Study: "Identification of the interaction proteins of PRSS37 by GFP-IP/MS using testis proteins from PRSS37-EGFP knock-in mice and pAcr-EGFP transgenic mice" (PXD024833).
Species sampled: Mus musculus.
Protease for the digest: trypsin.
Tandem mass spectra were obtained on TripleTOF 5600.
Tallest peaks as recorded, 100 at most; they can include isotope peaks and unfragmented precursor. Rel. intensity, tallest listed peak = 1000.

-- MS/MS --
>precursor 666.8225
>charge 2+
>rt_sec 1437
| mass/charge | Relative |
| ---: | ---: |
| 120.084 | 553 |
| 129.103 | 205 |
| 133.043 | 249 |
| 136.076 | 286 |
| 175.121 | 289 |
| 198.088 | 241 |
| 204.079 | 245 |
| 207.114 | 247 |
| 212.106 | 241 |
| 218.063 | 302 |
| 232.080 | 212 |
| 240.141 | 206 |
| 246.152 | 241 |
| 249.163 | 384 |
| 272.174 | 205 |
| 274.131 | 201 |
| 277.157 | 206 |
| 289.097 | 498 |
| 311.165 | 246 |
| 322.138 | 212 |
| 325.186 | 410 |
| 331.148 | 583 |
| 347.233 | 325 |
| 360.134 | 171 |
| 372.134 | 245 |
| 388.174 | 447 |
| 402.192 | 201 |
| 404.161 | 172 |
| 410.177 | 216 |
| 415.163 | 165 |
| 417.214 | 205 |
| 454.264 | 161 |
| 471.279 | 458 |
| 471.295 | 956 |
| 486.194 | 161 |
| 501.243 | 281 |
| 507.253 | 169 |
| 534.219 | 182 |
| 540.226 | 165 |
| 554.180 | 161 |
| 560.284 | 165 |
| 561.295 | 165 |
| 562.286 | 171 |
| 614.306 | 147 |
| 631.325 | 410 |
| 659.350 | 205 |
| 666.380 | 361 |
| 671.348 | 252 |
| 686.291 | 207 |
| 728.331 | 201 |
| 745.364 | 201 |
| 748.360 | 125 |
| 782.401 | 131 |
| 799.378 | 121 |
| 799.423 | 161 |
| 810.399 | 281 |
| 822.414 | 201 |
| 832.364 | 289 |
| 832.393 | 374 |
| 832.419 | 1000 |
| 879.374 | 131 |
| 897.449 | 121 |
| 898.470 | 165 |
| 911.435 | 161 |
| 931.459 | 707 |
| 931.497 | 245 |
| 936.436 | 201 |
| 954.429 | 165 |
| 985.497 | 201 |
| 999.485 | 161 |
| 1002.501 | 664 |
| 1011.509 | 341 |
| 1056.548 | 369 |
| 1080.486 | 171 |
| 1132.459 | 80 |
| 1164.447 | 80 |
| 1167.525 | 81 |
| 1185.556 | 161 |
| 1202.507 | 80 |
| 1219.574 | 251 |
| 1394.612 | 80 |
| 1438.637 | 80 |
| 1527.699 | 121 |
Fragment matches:
  471.295 y4
  631.325 y5
  745.364 y6
  832.393 y7
  931.459 y8
  1002.501 y9
  1219.574 y11
  331.148 b3
  501.243 b5
  129.103 y1-H2O
  454.264 y4-NH3
  614.306 y5-NH3
  728.331 y6-NH3
  985.497 y9-NH3
  1202.507 y11-NH3
  289.097 internal-GC[Carbamidomethyl]A
  325.186 internal-PNL
  372.134 internal-NC[Carbamidomethyl]P
  133.043 Imm-C(cam)
Candidates:
1. IGC[Carbamidomethyl]AVSNC[Carbamidomethyl]PNLK (99%)
Cleavages seen: 7 of 11 | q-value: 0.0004 | Observed mass: 1331.630 Da | Order taken from the database: G2-C3, P9-K12